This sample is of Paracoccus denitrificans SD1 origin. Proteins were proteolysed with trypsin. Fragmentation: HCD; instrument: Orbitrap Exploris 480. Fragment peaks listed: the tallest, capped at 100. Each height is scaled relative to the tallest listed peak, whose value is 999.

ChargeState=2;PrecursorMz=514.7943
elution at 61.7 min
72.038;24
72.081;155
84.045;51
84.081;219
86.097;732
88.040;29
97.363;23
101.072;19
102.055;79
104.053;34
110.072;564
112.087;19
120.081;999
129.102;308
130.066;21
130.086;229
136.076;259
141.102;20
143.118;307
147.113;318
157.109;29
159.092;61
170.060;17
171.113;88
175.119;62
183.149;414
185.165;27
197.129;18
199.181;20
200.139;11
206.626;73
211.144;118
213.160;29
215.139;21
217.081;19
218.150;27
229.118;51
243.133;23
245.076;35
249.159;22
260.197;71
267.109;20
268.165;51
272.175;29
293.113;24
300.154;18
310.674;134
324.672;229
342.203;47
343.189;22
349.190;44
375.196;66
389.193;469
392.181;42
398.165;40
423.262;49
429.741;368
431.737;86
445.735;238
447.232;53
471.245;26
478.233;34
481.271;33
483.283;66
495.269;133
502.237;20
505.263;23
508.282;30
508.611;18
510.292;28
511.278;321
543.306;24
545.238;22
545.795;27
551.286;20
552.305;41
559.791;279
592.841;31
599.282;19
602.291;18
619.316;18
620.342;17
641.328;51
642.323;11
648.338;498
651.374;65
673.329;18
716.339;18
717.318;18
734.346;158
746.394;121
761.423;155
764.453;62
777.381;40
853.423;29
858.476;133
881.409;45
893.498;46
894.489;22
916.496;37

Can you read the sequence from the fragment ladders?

The 2+ precursor at m/z 514.7943 corresponds to a neutral mass of 1027.574 Da.

y ladder (C-terminus first), start = water + proton (19.018):
y1 147.113: +128.095 = K
y2 218.150: +71.037 = A
y3 349.190: +131.040 = M
y4 478.233: +129.043 = E
y6 648.338: +170.105 = a mass that would fit A + V, or G + L/I
y7 761.423: +113.085 = L/I
y8 858.476: +97.053 = P
From the final y ion to the full peptide (MH+): 170.11 = a mass that would fit A + V, or G + L/I

b series from the N-terminal end, starting value H+ (1.007):
b2 171.113: +170.106 = a mass that would fit A + V, or G + L/I
b3 268.165: +97.052 = P

Putting the steps together: {170.106}PL{170.105}EMAK. This is not a full sequence. L is written for L/I.

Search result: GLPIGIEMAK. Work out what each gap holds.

GL weighs 170.106, for the gap of 170.106.
GI weighs 170.106, for the gap of 170.105.
Peptide mass: 1027.574 Da (calculated).

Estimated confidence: 99%
Labelled peaks:
- 86.097: Imm-L/I
- 648.338: y6+
- 429.741: y8++
- 147.113: y1+
- 129.102: y1-H2O+
- 143.118: a2+
- 324.672: y6++
- 130.086: y1-NH3+
- 84.081: Imm-K-NH3
- 761.423: y7+
- 858.476: y8+
- 171.113: b2+
- 102.055: Imm-E
- 84.045: Imm-E-H2O
- 641.328: internal PIGIEM
- 268.165: b3+
- 349.190: y3+
- 478.233: y4+
- 104.053: Imm-M
- 510.292: internal PIGIE
- 218.150: y2+
- 300.154: internal GIE
- 200.139: y2-H2O+
Further peaks fit a co-eluting peptide: RWPAHEIVEYLK (3+, m/z 514.28): y2+ 260.197, b2+ 343.189, y3+ 423.262, b4+ 511.278, y4+ 552.305, y5+ 651.374, y6+ 764.453, b6+ 777.381, y7+ 893.498